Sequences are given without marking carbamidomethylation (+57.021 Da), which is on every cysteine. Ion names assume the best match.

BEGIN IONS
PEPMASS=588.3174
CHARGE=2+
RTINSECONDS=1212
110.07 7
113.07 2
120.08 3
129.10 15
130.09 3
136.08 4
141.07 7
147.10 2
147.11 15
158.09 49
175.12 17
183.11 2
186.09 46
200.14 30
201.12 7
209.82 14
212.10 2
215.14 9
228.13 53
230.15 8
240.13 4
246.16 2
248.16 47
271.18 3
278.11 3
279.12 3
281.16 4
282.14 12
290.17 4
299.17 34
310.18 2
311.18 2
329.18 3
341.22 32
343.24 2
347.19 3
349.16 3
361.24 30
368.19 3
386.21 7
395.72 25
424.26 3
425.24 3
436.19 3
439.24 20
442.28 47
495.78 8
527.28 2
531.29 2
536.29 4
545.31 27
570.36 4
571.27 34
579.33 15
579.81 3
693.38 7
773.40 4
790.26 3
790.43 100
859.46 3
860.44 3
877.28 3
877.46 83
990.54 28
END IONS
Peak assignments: 175.12 = y1 +R; 246.16 = y2 +A; 442.28 = y4 +PV; 579.33 = y5 +H; 290.17 = y5^2+; 693.38 = y6 +N; 347.19 = y6^2+; 790.43 = y7 +P; 395.72 = y7^2+; 877.46 = y8 +S; 439.24 = y8^2+; 990.54 = y9 +L; 495.78 = y9^2+; 531.29 = y10^2+ +A; 186.09 = b2 +NA; 299.17 = b3 +L; 386.21 = b4 +S; 773.40 = y7-NH3; 859.46 = y8-H2O; 860.44 = y8-NH3; 281.16 = b3-H2O; 282.14 = b3-NH3; 368.19 = b4-H2O; 158.09 = a2; 271.18 = a3; 579.81 = precursor-NH3^2+; 183.11 = int LS-H2O; 201.12 = int LS; 212.10 = int PN; 349.16 = int PNH; 436.19 = int SPNH; 110.07 = imm(H)
Assignment: NALSPNHPVAR
Confidence: 0.99
Close rivals: none in contention
Formula: C50H82N18O15 | Monoisotopic mass: 1174.6207 Da | Explained intensity: 60% | Bonds covered: 9 of 10 | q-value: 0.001 | Protein's organism: Clostridioides difficile | Precursor neutral mass: 1174.620 Da | Peptide ends: one end was not made by the enzyme | Stretches of unproven order: P8-V9

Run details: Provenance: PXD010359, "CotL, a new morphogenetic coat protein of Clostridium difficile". Sample species: Clostridioides difficile 630. The sample: strain: 630; material: spores; extract: total spore proteins, urea 8 M. The proteins underwent trypsin digestion. The fragmentation method was HCD, and the measurements were made on Q Exactive HF.